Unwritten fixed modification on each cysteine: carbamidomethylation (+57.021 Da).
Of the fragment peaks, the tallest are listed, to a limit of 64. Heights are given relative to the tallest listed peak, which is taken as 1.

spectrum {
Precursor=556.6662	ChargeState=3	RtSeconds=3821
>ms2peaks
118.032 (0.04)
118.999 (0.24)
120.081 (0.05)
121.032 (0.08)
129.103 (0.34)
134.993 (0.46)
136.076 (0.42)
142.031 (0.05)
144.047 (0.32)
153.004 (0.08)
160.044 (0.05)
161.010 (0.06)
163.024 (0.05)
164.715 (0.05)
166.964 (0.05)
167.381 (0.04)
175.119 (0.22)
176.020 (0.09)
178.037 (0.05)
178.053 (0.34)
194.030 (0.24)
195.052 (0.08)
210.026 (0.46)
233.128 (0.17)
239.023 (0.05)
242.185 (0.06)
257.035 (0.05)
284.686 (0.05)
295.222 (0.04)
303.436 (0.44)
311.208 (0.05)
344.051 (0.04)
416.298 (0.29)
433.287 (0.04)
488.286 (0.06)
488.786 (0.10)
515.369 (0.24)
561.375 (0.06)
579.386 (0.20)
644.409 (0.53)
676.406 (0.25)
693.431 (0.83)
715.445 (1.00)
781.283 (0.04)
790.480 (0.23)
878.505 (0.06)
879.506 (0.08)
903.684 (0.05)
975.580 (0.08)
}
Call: [-17.0265]-QLIKLNPYAEVLKR (confidence 0.99)
PTMs: cyclisation to pyroglutamate on the N-terminus
Precursor mass error: -0.2 ppm
Backbone bonds with an ion: 8 of 13
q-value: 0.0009
From protein: Large ribosomal subunit protein uL4 C-terminal domain-containing protein (Dvir\GJ10395, B4M6G6)
Protein's organism: Drosophila virilis
Ions assigned: imm(Y) 136.076, y1 175.119, int(IK) 242.185, y3 416.298, y8²⁺ 488.286, y4 515.369, b5-H2O 561.375, b5 579.386, y5 644.409, b6-NH3 676.406, b6 693.431, y6 715.445, b7 790.480, y7 878.505

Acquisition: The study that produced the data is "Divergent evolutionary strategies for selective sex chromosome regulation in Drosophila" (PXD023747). The material is from Drosophila virilis. Proteolysis: trypsin. Run on Q Exactive HF, fragmented with HCD.